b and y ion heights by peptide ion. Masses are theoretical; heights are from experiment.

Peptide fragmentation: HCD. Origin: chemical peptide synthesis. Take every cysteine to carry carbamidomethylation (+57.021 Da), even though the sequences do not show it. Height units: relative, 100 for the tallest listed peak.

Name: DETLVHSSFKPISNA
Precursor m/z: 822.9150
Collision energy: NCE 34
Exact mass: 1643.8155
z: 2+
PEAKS
204.098, 8 = y2
245.077, 53 = b2
291.130, 21 = y3
346.124, 100 = b3
404.214, 2 = y4
459.209, 50 = b4
501.267, 62 = y5
544.280, 23 = y10++
558.277, 21 = b5
593.814, 4 = y11++
621.312, 10 = b11++
629.362, 15 = y6
677.854, 2 = b12++
695.336, 25 = b6
700.880, 3 = y13++
721.370, 3 = b13++
776.430, 4 = y7
778.391, 2 = b14++
782.368, 14 = b7
863.462, 11 = y8
869.400, 9 = b8
950.494, 22 = y9
1016.468, 13 = b9
1087.553, 29 = y10
1144.563, 13 = b10
1186.621, 8 = y11
1241.616, 2 = b11
1354.700, 2 = b12
//

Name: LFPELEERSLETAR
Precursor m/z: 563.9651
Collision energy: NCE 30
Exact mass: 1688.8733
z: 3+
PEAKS
175.119, 2 = y1
261.160, 5 = b2
347.204, 2 = y3
416.735, 1 = y7++
476.246, 1 = y4
481.257, 6 = y8++
545.778, 3 = y9++
589.330, 1 = y5
602.320, 19 = y10++
666.841, 16 = y11++
676.362, 1 = y6
715.368, 100 = y12++
788.902, 3 = y13++
//

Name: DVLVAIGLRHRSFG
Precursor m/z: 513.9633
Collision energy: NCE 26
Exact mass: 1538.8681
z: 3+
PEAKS
215.103, 18 = b2
223.108, 1 = y2
328.187, 9 = b3
427.255, 2 = b4
465.257, 3 = y8++
498.292, 1 = b5
521.799, 5 = y9++
557.317, 35 = y10++
603.300, 1 = y5
606.852, 51 = y11++
663.394, 100 = y12++
//

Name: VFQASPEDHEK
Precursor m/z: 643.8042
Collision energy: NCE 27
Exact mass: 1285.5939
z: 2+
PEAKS
147.113, 4 = y1
247.144, 41 = b2
375.203, 47 = b3
377.672, 6 = y6++
413.214, 17 = y3
421.188, 3 = y7++
446.240, 18 = b4
456.707, 1 = y8++
520.736, 40 = y9++
528.241, 9 = y4
533.272, 8 = b5
594.270, 47 = y10++
630.325, 1 = b6
657.284, 3 = y5
754.337, 87 = y6
759.367, 1 = b7
841.369, 78 = y7
874.394, 1 = b8
912.406, 100 = y8
1011.453, 2 = b9
1040.464, 35 = y9
1140.496, 2 = b10
1187.533, 4 = y10
//